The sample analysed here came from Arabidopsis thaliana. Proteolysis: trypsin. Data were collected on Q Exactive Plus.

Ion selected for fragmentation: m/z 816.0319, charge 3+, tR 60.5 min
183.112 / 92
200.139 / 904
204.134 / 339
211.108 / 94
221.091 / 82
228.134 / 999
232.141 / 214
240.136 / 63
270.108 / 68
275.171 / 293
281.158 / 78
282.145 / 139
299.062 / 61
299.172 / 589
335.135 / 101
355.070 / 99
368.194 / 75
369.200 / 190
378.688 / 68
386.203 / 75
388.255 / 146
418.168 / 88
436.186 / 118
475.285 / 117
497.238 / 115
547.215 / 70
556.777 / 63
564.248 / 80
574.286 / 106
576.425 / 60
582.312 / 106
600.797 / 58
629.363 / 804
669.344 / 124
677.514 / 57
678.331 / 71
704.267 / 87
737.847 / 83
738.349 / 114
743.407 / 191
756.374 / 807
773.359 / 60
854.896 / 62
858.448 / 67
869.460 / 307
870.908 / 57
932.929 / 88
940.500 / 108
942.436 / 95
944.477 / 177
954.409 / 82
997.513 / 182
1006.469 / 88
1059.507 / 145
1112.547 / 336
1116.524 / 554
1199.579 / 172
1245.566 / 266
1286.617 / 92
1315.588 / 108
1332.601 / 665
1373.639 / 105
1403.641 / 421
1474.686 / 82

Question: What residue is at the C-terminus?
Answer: Arginine, R.

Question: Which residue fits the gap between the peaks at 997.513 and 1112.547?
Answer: Gap: 115.034 | Match: asparagine (N) with deamidation | Residue mass: 115.027

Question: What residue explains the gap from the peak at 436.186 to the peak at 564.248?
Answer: With a residue mass of 128.059, glutamine (Q) matches the gap of 128.062.

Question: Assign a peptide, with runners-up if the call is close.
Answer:
#1 YGNTQSSYATSSSN(deam)GAISSNVHGR (firm)

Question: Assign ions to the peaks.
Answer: 221.091 (b2), 232.141 (y2), 335.135 (b3), 369.200 (y3), 378.688 (y7++), 418.168 (b4-H2O), 436.186 (b4), 547.215 (b5-NH3), 556.777 (y11++), 564.248 (b5), 582.312 (y5), 669.344 (y6), 737.847 (y15++), 738.349 (y15++ isotope), 756.374 (y7), 773.359 (y16++), 854.896 (y17++), 869.460 (y8), 932.929 (y19-H2O++), 940.500 (y9), 954.409 (b9-H2O), 997.513 (y10), 1112.547 (y11), 1199.579 (y12), 1286.617 (y13), 1373.639 (y14), 1474.686 (y15)

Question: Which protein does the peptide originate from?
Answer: Serine/threonine-protein kinase EDR1 (EDR1, Q9FPR3), residues 532 to 555 (other genes whose proteins hold it: 4).

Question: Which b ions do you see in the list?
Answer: b2, b3, b4 and b5.

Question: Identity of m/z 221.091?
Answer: The peak at m/z 221.091 is the ion b2, which here means the first 2 residues (YG), charge 1+.